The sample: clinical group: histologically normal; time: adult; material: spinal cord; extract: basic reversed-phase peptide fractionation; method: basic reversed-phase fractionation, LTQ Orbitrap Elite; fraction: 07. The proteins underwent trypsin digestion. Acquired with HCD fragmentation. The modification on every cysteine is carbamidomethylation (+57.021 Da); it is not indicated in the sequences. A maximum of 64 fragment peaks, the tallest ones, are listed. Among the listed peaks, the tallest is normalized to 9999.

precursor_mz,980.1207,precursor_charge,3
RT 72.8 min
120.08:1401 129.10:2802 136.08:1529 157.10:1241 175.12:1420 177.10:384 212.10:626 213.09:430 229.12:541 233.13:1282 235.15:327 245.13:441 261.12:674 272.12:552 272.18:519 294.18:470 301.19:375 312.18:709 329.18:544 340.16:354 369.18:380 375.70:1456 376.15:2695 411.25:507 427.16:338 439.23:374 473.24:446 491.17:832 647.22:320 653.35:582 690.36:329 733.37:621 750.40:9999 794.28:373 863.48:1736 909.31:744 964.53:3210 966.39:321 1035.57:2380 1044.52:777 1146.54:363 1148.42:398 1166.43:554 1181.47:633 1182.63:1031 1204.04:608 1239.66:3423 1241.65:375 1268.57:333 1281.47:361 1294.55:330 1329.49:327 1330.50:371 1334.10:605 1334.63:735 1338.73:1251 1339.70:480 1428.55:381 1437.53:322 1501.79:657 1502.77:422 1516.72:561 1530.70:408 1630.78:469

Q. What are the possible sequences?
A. [+43.0058]-LDPYDSSEDDKEYVGFATLPNQVHR
Assignment confidence: confident
Close rivals: none

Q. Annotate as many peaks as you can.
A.
750.40,y6
1239.66,y11
964.53,y8
129.10,a1
376.15,int. DPY
1035.57,y9
863.48,y7
136.08,Imm-Y
375.70,y6(2+)
175.12,y1
120.08,Imm-F
233.13,int. PY-28
1338.73,y12
157.10,b1
1182.63,y10
491.17,int. DPYD
312.18,y2
261.12,int. PY
1501.79,y13
212.10,int. PN
733.37,y6-17
653.35,y5
272.12,b2
411.25,y3
213.09,int. DP
369.18,b3
439.23,int. PNQV
1146.54,y20(2+)
340.16,int. PNQ

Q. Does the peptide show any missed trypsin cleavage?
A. 1 in total, after K11.

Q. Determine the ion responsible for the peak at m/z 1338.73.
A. You are looking at y12 at m/z 1338.73, which corresponds to the last 12 residues (VGFATLPNQVHR), charge 1+.

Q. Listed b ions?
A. b1, b2 and b3.